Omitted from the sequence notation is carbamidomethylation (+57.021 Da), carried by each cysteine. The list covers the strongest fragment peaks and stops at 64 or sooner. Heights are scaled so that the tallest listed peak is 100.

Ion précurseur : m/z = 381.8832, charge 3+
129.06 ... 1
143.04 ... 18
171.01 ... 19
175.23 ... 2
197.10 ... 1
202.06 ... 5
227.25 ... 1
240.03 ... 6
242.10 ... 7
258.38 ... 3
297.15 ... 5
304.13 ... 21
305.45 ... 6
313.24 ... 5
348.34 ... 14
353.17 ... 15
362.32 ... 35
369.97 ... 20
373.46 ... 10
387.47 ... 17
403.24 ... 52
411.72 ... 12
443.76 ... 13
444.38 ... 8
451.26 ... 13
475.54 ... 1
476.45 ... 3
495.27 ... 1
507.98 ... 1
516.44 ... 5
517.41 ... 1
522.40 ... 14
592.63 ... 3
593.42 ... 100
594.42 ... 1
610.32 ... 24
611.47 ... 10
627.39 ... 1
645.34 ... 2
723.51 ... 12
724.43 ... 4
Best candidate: EQIKELVER [99%]
Molecular formula: C49H86N14O17
Precursor mass error: -1.5 ppm
Intensity explained: 45%
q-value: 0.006
Protein match: TSC22 domain family protein 2 (TSC22D2, O75157)
Residues: 714-722
Organism: Homo sapiens
Observed mass: 1142.628 Da
Fragment assignments: {"y3^2": 202.06, "b2-18": 240.03, "y2": 304.13, "b3-18": 353.17, "b6-18^2": 362.32, "y6^2": 387.47, "y3": 403.24, "b7-18^2": 411.72, "y7^2": 443.76, "b8-18^2": 476.45, "y4": 516.44, "y4 isotope": 517.41, "b5-18": 610.32, "b5-18 isotope": 611.47, "y5": 645.34}

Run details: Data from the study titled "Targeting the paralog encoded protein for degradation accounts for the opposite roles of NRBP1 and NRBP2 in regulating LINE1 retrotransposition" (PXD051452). The specimen is from Homo sapiens. Sample details: strain: MCF-7; material: cells; extract: immunoprecipitate, in-gel trypsin digest. Proteolysis was carried out with trypsin. Fragment masses are of low resolution, good to about 0.5 m/z.